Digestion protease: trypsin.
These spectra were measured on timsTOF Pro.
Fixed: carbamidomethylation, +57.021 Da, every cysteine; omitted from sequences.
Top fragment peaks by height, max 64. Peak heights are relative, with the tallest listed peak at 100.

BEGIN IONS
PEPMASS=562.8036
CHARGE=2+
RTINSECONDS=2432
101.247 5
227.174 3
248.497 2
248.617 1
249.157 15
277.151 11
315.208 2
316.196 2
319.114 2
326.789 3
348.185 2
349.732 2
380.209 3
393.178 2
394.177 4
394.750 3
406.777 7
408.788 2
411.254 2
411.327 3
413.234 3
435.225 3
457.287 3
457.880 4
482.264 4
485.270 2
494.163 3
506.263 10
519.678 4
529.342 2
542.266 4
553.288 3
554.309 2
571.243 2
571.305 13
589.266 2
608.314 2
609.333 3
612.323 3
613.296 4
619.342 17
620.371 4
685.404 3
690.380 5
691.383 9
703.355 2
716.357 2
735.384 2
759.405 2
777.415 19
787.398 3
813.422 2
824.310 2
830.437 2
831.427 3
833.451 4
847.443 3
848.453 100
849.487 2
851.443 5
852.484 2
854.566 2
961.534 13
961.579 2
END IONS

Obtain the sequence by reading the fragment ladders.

Neutral precursor mass: 1123.593 Da, from m/z 562.8036 at charge 2+.

y series, reading in from the C-terminus, initial value water plus a proton (19.018):
y ion 393.178: +374.160 = a gap, not read here
y ion 690.380: +297.202 = a gap, not read here
y ion 777.415: +87.035 = S
y ion 848.453: +71.038 = A
y ion 961.534: +113.081 = L/I
Last y -> MH+ (whole peptide): 163.07 = Y

Reading from the N-terminal end, the b series starts at a proton (1.007):
b2 277.151: +276.144 = a gap consistent with L/I + Y
b4 435.225: +158.074 = a gap consistent with A + S, or G + T
b5 506.263: +71.038 = A
b6 619.342: +113.079 = L/I
b8 847.443: +228.101 = a gap consistent with D + L/I, or E + V, or M + P, or N + N
Mass difference, last b ion to MH+ minus H2O: 259.15 = a gap consistent with K + M

Given the precursor mass, the b ion at 619.342 and the y ion at 393.178 break bonds that are 113.09 apart: L/I
Given the precursor mass, the b ion at 847.443 and the y ion at 393.178 break bonds that are 115.01 apart: D

The steps fix YLASALLD<gap 259.15>, where a mass stands for residues that they leave open. Each L may be isoleucine.

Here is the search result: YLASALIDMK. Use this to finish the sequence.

259.15 Da is MK, whose residues add up to 259.135.
The peptide's calculated mass is 1123.595 Da.

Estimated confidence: firm, 99%
Ions assigned: 393.178 [y3 +DMK], 690.380 [y6 +ALI], 777.415 [y7 +S], 848.453 [y8 +A], 961.534 [y9 +L], 277.151 [b2 +YL], 435.225 [b4 +AS], 506.263 [b5 +A], 619.342 [b6 +L], 847.443 [b8 +ID], 759.405 [y7-H2O], 380.209 [y7-H2O++], 830.437 [y8-H2O], 831.427 [y8-NH3], 249.157 [a2], 227.174 [internal LI], 413.234 [internal ALID]